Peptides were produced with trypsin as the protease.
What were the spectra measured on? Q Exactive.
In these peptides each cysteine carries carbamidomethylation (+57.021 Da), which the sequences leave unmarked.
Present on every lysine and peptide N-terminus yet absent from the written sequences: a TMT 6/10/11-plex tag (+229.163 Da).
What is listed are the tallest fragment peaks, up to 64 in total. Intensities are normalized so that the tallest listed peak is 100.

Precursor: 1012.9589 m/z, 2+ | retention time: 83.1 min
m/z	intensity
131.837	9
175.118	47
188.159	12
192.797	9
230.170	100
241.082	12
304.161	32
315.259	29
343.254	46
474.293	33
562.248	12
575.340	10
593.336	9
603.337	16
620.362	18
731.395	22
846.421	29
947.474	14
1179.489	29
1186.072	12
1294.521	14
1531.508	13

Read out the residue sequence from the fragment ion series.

The precursor at m/z 1012.9589, charge 2+, has a neutral mass of 2023.903 Da.

y ladder as read from the C-terminus, with water plus a proton (19.018) as the base:
y1 175.118: +156.100 = R
y2 304.161: +129.043 = E
y4 562.248: +258.087 = possibly E + E
y 1179.489: +617.241 = a gap, not read here
y 1294.521: +115.032 = D
From the final y ion to the full peptide (MH+): 730.39 = a gap, not read here

b ions in order from the N-terminus, measured from a proton (1.007):
b1 343.254: +342.247 = L/I with the terminal +229.16
b2 474.293: +131.039 = M
b3 603.337: +129.044 = E
b4 731.395: +128.058 = Q
b5 846.421: +115.026 = D
b6 947.474: +101.053 = T

The complement of y 562.248 lies 516.20 from b 947.474: a gap, not read here

Result: LMEQDT[516.20][258.087]ER, incomplete where a mass is shown. I and L are not distinguished.

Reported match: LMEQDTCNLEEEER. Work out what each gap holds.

516.20: C[Carbamidomethyl]NLE, 516.200 by calculation
258.087: EE, 258.085 by calculation
The whole peptide comes to 2023.903 Da, against 2023.903 measured.

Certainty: high, 99%
Peak identities:
175.118: y1
230.170: intact tag
304.161: y2
315.259: a1
343.254: b1
474.293: b2
562.248: y4
575.340: a3
603.337: b3
731.395: b4
846.421: b5
947.474: b6
1179.489: y9
1294.521: y10